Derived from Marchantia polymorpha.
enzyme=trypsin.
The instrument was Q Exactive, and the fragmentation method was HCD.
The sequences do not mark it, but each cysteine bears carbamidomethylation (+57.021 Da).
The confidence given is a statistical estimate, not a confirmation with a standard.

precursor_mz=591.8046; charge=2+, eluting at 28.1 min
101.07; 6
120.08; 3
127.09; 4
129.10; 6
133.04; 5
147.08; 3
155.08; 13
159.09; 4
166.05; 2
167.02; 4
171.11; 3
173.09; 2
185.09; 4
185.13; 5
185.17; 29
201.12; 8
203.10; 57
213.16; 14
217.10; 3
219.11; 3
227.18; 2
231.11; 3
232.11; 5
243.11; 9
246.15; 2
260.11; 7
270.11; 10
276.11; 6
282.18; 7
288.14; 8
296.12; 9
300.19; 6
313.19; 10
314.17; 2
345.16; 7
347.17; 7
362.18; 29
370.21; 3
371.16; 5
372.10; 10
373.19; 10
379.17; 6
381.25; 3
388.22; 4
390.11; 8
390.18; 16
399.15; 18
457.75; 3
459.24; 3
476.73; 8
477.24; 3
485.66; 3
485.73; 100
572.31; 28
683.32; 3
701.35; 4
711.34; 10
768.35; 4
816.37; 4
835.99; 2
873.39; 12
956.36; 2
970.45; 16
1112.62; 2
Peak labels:
ion	m/z
y2 +PS	203.10
y4 +KG	388.22
y6 +PS	572.31
y7 +E	701.35
y8 +D	816.37
y9 +G	873.39
y10 +P	970.45
y10++	485.73
b2 +VI	213.16
y2-H2O	185.09
y4-H2O	370.21
y10-H2O++	476.73
a2	185.17
PG-CO internal	127.09
PG internal	155.08
PGD internal	270.11
PSK internal	313.19
PGDE internal	399.15
Plausible peptides:
* VIPGDEPSKGPS - 0.99
Molecular formula: C51H83N13O19; Matched intensity: 57%; From protein: Uncharacterized protein (AXG93_3556s1030, A0A176WJB8); Taxon: Marchantia polymorpha; Precursor neutral mass: 1181.595 Da; Cleavage: one end was not made by the enzyme